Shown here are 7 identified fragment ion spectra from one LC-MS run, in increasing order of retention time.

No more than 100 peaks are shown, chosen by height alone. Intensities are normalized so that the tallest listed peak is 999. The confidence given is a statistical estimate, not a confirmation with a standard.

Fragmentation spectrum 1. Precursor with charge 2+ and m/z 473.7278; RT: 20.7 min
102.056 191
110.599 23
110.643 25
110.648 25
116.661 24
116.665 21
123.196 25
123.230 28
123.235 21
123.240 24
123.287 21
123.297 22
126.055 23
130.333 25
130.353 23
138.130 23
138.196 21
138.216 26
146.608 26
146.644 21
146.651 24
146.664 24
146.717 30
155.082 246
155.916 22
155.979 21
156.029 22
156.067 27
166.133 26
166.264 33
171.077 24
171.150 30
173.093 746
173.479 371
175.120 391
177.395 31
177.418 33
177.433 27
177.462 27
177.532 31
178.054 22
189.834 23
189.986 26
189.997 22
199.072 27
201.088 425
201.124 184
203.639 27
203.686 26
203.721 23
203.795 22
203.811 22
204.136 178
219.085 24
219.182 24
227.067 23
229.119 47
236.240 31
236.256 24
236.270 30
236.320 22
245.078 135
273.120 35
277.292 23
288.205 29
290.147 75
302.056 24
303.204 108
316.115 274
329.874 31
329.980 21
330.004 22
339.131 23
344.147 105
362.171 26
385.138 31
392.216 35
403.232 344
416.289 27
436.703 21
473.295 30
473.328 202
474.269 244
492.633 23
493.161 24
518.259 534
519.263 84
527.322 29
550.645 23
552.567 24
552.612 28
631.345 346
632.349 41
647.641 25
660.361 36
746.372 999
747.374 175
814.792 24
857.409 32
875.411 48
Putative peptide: AEDIDIDR [99%]
Error: +0.7 ppm
Intensity explained: 62%
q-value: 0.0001
Stretches of unproven order: none
Ion assignments:
102.056	immonium E
173.093	a2
175.120	y1
201.088	b2
201.124	int DI-CO
227.067	int ED-H2O
229.119	int DI
245.078	int ED
273.120	y2-NH3
290.147	y2
316.115	b3
344.147	int DID
403.232	y3
518.259	y4
519.263	y4 M+1
631.345	y5
632.349	y5 M+1
746.372	y6
747.374	y6 M+1
857.409	y7-H2O
875.411	y7

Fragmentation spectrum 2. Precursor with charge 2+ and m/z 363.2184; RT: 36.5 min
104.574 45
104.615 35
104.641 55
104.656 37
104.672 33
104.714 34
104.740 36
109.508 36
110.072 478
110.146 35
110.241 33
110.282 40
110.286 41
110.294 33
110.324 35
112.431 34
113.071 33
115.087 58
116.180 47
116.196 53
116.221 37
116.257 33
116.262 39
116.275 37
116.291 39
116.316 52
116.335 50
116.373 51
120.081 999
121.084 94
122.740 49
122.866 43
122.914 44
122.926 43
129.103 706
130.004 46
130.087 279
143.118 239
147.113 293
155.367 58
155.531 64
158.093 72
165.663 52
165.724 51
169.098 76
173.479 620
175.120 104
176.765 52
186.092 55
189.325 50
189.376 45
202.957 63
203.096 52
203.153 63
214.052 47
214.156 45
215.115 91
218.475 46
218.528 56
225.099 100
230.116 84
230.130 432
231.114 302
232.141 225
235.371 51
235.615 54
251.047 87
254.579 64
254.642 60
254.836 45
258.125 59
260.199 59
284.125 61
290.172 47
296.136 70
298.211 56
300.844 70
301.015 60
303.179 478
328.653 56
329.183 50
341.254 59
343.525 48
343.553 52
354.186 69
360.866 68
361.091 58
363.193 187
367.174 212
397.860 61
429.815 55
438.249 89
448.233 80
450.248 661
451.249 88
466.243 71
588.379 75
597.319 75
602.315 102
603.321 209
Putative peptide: HSAAVLK [99%]
Error: -1.3 ppm
Intensity explained: 23%
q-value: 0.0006
Stretches of unproven order: none
Ion assignments:
110.072	immonium H
129.103	y1-H2O
130.087	y1-NH3
147.113	y1
225.099	b2
260.199	y2
296.136	b3
341.254	y3-H2O
367.174	b4
438.249	a5
448.233	b5-H2O
466.243	b5
588.379	y6

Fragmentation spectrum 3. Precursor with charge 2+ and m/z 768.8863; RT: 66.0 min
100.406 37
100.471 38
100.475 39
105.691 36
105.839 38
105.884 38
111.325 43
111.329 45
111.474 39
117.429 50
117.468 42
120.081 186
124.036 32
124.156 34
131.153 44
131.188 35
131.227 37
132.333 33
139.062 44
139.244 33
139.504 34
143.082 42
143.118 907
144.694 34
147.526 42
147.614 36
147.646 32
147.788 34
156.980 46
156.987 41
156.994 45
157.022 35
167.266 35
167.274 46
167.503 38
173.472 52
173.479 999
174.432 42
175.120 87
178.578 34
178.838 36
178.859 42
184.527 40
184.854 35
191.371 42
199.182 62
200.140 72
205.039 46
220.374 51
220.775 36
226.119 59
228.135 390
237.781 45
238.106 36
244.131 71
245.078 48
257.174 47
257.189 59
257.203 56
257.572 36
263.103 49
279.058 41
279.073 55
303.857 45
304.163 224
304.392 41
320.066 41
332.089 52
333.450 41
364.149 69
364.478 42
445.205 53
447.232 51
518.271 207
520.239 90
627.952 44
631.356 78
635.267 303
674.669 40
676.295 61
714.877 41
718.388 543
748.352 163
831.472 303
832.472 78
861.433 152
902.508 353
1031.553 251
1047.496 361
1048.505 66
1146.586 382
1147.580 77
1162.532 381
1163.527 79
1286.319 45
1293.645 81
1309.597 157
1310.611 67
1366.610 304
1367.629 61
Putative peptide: AATFDEALSIANGTR [99%]
Error: +0.0 ppm
Intensity explained: 31%
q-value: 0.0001
Stretches of unproven order: N12-T14
Ion assignments:
120.081	immonium F
143.082	b2
175.120	y1
226.119	b3-H2O
244.131	b3
364.149	int TFD
447.232	y4
518.271	y5
631.356	y6
635.267	b6
718.388	y7
831.472	y8
832.472	y8 M+1
902.508	y9
1031.553	y10
1146.586	y11
1147.580	y11 M+1
1293.645	y12

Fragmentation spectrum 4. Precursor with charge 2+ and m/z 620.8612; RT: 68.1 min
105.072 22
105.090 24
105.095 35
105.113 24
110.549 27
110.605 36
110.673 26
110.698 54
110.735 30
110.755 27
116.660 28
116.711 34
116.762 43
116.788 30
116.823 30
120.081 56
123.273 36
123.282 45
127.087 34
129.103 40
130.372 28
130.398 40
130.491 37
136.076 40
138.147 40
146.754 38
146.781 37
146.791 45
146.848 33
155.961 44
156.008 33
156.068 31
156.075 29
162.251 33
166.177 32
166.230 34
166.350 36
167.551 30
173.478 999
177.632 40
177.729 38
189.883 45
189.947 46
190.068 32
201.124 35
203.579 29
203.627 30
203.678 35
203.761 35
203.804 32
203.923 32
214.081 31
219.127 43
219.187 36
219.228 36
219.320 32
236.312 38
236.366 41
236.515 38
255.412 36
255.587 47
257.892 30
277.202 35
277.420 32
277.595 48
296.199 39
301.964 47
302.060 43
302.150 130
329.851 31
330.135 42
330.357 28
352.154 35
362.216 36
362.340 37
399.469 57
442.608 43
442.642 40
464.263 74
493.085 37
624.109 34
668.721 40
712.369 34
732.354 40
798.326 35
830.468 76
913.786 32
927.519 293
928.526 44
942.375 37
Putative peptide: LSLPAGVDVEIK [90%]
Error: +0.3 ppm
Intensity explained: 13%
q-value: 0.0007
Stretches of unproven order: L1-S2, A5-K12
Ion assignments:
129.103	y1-H2O
201.124	b2
296.199	b3-H2O
464.263	y9++
830.468	y8
927.519	y9
928.526	y9 M+1

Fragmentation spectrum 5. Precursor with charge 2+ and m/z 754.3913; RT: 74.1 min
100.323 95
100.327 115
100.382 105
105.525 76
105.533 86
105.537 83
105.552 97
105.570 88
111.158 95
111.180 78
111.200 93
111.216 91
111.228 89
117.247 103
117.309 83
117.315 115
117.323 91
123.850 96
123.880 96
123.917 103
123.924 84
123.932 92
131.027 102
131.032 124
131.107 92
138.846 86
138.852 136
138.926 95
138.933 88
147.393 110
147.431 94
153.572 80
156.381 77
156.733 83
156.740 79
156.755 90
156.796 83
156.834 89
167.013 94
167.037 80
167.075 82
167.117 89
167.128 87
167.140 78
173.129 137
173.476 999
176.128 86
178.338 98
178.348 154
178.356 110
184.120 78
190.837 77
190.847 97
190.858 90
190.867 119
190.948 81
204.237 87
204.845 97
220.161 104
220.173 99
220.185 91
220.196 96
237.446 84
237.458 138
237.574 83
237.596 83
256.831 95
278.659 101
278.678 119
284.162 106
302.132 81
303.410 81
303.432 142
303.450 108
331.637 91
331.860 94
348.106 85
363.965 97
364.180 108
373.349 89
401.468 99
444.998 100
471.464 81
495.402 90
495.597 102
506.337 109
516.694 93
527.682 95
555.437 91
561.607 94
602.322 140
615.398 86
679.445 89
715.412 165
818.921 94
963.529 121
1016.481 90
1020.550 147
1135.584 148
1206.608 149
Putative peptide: TSLADGTFLEANLR [90%]
Error: +0.1 ppm
Intensity explained: 9%
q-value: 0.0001
Stretches of unproven order: T1-L3, T7-F8, E10-R14
Ion assignments:
284.162	b3-H2O
602.322	y5
715.412	y6
963.529	y8
1020.550	y9
1135.584	y10
1206.608	y11

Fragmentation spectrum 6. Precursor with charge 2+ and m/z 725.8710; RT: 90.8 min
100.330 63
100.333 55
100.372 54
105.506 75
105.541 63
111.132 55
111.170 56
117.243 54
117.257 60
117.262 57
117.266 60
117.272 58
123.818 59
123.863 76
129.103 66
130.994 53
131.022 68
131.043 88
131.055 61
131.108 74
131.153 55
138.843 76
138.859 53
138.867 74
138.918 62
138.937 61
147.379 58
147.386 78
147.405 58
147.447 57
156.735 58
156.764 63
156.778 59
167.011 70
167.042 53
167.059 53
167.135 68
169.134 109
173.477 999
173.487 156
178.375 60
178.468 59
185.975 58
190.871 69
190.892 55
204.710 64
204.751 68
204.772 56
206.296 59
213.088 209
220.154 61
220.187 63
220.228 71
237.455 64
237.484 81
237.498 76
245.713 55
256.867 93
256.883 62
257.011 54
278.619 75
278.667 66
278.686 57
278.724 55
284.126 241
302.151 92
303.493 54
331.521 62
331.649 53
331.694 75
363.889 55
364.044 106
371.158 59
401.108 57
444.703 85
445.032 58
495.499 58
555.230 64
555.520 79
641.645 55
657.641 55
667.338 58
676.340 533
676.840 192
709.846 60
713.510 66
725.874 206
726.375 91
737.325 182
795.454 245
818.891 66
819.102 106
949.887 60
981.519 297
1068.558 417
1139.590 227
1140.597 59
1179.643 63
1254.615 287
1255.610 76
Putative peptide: VPDASGEGVLFGFR [90%]
Error: +1.5 ppm
Intensity explained: 31%
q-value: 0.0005
Stretches of unproven order: G6-E7, G8-R14
Ion assignments:
169.134	a2
284.126	int PDA
371.158	int PDAS
667.338	y13-H2O++
676.340	y13++
676.840	y13++ M+1
725.874	prec++
726.375	prec++ M+1
795.454	y7
981.519	y9
1068.558	y10
1139.590	y11
1140.597	y11 M+1
1254.615	y12
1255.610	y12 M+1

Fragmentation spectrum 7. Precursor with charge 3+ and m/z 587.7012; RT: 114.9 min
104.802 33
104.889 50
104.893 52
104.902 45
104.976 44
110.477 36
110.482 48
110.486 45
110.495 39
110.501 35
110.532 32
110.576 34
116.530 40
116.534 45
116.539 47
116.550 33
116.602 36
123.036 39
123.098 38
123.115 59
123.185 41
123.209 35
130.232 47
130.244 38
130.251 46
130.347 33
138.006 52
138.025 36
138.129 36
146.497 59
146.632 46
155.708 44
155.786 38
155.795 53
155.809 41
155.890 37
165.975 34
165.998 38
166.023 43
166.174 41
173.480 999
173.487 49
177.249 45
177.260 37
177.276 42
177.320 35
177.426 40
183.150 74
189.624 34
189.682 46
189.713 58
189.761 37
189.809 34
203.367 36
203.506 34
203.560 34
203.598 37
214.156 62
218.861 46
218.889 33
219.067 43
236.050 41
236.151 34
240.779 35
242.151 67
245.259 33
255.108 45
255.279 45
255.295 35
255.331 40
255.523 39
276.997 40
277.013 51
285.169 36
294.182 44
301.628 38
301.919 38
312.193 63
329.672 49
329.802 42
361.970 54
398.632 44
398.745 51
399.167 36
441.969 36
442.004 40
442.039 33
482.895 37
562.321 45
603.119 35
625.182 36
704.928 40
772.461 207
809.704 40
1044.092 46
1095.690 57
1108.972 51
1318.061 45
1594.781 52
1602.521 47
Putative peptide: QLPITLPILPIASEKK [90%]
Error: +0.3 ppm
Intensity explained: 8%
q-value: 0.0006
Stretches of unproven order: Q1-L2, P3-L6, P7-L9, P10-I11, A12-K16
Ion assignments:
214.156	a2
242.151	b2
562.321	y5
772.461	y7
1095.690	y10

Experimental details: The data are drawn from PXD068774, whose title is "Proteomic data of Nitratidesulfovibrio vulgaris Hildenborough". organism=Nitratidesulfovibrio vulgaris str. Hildenborough. Sample details: strain: Hildenborough DSM 644; material: whole cell pellet; treatment: no sulfamethoxazole; dose: 0 µM; medium: hydrogen, acetate, sulfate; time: day 31, late stationary phase; extract: tryptic digest of crude extract. Proteins were proteolysed with trypsin. Which instrument and fragmentation? Orbitrap Fusion and HCD.